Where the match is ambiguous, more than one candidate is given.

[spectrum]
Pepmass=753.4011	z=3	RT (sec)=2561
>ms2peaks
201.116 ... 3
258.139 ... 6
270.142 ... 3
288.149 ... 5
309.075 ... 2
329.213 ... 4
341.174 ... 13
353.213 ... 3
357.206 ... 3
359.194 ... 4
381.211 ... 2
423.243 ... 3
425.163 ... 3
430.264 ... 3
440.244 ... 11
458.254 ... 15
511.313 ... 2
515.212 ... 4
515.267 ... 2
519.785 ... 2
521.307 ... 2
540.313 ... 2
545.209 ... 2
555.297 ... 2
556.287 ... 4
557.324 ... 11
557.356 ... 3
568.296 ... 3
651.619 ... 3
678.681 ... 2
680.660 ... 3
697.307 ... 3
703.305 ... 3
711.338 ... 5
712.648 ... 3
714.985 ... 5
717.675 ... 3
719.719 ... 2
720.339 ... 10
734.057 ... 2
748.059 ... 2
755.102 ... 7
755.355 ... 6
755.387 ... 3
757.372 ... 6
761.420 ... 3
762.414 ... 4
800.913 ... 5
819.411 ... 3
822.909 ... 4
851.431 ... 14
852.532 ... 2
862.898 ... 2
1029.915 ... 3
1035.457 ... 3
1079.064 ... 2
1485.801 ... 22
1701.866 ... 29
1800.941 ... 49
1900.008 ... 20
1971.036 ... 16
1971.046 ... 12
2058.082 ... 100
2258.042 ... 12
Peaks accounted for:
b3-H2O 270.14
b4 359.19
y7++ 381.21
a5 430.26
b5-H2O 440.24
b5 458.25
b6 557.32
y21+++ 719.72
b8-H2O 755.39
y7 761.42
y15++ 800.91
y16++ 851.43
y21++ 1079.06
y14 1485.80
y16 1701.87
y17 1800.94
y18 1900.01
y19 1971.05
y20 2058.08
Leading candidate: TVSAVVTDPTEKPATPMISSVK
Confidence in the match: 90%
Other contenders: nothing close
Precursor error: -2.7 ppm
Cleavages seen: 9 of 21
Measured neutral mass: 2257.181 Da
Order taken from the database: P9-T15, P16-K22

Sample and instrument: The digesting enzyme was trypsin.